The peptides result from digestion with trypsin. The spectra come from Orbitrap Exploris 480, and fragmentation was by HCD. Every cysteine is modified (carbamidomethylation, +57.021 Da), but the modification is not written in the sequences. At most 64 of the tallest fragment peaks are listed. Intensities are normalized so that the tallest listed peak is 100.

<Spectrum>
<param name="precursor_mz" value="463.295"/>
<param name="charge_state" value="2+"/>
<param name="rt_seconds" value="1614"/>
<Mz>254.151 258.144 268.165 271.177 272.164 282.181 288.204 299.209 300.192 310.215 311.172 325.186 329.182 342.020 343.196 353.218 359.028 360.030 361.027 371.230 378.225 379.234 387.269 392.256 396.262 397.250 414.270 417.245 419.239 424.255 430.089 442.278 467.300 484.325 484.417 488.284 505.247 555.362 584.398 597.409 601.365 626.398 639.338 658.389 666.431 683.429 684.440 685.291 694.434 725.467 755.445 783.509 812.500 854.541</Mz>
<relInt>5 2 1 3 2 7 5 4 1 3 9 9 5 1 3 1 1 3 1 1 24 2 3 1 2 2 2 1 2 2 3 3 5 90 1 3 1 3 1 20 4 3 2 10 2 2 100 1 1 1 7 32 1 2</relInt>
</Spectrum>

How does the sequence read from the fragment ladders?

The precursor is at m/z 463.295, its charge is 2+, and its neutral mass is 924.575 Da.

y ladder, read from the C-terminal end, beginning with water plus a proton (19.018):
y2 288.204: +269.186 = a gap that could be L/I + R
y3 387.269: +99.065 = V
y4 484.325: +97.056 = P
y5 597.409: +113.084 = L/I
y6 684.440: +87.031 = S
y7 783.509: +99.069 = V
y8 854.541: +71.032 = A
Last y ion to MH+: 71.04 = A

Reading, N- to C-terminus: AAVSLPV<gap 269.186> (unresolved stretches are given as masses). L = Leu or Ile.

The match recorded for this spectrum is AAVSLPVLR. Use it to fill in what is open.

269.186 Da is LR, whose residues add up to 269.185.
Total: 924.576 Da calculated, 924.575 Da from the precursor.

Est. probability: 99%
What each peak is:
y2 288.20
y3 387.27
y4 484.33
y5 597.41
y5^2 299.21
y6 684.44
y7 783.51
y7^2 392.26
y8 854.54
b4 329.18
y2-17 271.18
y4-17 467.30
y6-18 666.43
b4-18 311.17
b5-18 424.26
internal AVS 258.14
internal VSL-18 282.18
internal VSL 300.19
internal LPV 310.22
internal AVSL 371.23